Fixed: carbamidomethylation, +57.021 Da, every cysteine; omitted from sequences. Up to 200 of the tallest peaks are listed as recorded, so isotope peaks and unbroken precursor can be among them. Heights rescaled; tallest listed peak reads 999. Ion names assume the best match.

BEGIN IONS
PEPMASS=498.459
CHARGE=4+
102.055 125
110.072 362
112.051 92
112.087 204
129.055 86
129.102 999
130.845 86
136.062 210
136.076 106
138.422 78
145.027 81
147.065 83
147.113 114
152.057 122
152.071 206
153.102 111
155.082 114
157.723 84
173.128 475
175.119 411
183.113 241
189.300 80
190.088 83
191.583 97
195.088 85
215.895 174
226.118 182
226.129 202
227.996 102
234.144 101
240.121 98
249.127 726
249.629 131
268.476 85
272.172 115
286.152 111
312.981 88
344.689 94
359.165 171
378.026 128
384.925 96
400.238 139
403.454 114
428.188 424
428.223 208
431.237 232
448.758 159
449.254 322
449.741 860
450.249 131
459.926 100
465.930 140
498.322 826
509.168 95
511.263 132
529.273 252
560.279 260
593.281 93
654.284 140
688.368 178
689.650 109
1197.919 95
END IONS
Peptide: no confident match

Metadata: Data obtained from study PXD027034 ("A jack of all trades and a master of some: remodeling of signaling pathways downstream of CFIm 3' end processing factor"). Organism: Homo sapiens. Sample conditions: material: cultured cells (cell line). Analysis was carried out on Q Exactive HF.